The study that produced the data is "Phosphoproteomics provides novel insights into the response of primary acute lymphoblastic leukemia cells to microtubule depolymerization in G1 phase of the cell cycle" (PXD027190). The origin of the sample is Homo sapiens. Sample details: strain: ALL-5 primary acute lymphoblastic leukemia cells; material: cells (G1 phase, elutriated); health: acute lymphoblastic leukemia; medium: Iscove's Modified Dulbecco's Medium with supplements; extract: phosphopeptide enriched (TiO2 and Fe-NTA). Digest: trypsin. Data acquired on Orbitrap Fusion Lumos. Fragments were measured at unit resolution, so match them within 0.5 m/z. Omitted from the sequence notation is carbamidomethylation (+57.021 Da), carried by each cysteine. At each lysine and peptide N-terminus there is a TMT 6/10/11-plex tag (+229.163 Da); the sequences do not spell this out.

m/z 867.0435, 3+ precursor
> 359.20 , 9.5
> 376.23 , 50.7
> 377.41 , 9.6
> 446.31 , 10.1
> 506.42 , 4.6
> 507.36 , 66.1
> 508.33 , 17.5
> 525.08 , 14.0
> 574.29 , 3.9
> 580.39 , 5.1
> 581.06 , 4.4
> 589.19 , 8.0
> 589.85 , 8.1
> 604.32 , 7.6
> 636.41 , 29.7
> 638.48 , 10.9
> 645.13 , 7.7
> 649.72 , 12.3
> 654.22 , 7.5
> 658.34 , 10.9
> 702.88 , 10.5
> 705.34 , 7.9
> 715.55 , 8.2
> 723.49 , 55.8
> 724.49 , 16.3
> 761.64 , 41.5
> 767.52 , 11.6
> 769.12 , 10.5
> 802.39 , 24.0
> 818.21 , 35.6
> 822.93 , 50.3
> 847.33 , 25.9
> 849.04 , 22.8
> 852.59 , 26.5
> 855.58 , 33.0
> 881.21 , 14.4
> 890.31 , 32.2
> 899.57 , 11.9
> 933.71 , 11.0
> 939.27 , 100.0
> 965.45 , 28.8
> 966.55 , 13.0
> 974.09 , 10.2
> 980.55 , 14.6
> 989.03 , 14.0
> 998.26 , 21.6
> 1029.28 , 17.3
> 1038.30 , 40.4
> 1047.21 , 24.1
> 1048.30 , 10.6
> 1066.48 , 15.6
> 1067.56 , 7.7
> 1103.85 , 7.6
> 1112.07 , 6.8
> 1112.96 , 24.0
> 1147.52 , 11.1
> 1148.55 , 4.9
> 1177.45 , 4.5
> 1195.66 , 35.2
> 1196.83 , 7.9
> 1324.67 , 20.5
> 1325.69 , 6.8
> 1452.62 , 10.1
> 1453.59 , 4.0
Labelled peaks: y(1) +K = 376.23; y(2) +M = 507.36; y(3) +E = 636.41; y(4) +S = 723.49; y(5) +E = 852.59; y(6) +Q = 980.55; y(7) +S[+79.9663] = 1147.52; y(7)^2+ = 574.29; y(8)^2+ +Q = 638.48; y(9)^2+ +E = 702.88; y(10)^2+ +E = 767.52; y(11)^2+ +T = 818.21; y(12)^2+ +Y = 899.57; y(15)^2+ +DGS = 1029.28; b(1) +E = 359.20; b(2) +S = 446.31; b(4) +PD = 658.34; b(5) +G = 715.55; b(6) +S = 802.39; b(7) +Y = 965.45; b(8) +T = 1066.48; b(9) +E = 1195.66; b(10) +E = 1324.67; b(11) +Q = 1452.62; b(14)^2+ +S[+79.9663]QE = 939.27; b(16)^2+ +SE = 1047.21; y(4)-18 = 705.34; y(11)-98^2+ = 769.12; y(17)-18^2+ = 1112.07; b(12)-98^2+ = 761.64; b(15)-98^2+ = 933.71; b(16)-98^2+ = 998.26; b(14)-98^2+ or y(12)-18^2+ = 890.31; y(1) M+1 = 377.41; y(2) M+1 = 508.33; y(4) M+1 = 724.49; b(7) M+1 = 966.55; b(8) M+1 = 1067.56; y(7) M+1 = 1148.55; b(9) M+1 = 1196.83; b(10) M+1 = 1325.69; b(11) M+1 = 1453.59
Putative peptide: ESPDGSYTEEQS[+79.9663]QESEMK
How sure: 99%
Competing matches: none
PTMs: phosphorylation on S12
Molecular formula: C98[13C]8H166N23[15N]2O46PS
Calculated monoisotopic mass: 2598.1086 Da
Mass error: +0.0 ppm
Explained intensity: 72%
Cleavages seen: 17 of 17
Source protein: Formin-binding protein 1 (FNBP1, Q96RU3)
Position in protein: 516-533
Measured neutral mass: 2598.109 Da